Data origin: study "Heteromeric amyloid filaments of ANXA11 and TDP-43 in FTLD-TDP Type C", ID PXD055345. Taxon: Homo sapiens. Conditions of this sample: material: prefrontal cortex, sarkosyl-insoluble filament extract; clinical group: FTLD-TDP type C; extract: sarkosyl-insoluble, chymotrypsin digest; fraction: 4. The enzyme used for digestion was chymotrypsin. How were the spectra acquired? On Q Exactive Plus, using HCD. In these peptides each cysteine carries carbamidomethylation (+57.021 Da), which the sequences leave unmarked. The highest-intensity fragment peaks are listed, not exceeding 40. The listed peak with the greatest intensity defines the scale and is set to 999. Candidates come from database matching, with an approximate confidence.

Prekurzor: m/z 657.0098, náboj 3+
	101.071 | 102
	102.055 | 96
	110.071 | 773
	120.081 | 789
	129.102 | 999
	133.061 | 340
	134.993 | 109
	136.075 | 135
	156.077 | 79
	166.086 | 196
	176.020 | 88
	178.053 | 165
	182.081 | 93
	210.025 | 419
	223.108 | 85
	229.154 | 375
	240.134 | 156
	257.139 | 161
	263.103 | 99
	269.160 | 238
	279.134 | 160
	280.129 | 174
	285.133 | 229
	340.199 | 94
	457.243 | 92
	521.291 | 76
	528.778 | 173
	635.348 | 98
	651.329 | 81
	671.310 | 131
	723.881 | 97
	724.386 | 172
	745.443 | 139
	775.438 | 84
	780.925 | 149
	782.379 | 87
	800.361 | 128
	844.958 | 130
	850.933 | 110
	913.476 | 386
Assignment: HFESAVEKKPTFEVAHL
Match confidence: fairly confident
Mods: none | Molecular formula: C91H137N23O26 | Precursor error: -1.5 ppm | Cleavages seen: 7 of 16 | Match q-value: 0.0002 | Source protein: Antiviral innate immune response effector IFIT1 (IFIT1, P09914) | Taxon: Homo sapiens | Observed mass: 1968.008 Da
Matched peaks: immonium E at 102.055, immonium H at 110.071, immonium F at 120.081, a2 at 257.139, y2 at 269.160, b2 at 285.133, y3 at 340.199, y8++ at 457.243, y9++ at 521.291, b9++ at 528.778, precursor-NH3+++ at 651.329, b6 at 671.310, b7 at 800.361, b15++ at 850.933, y8 at 913.476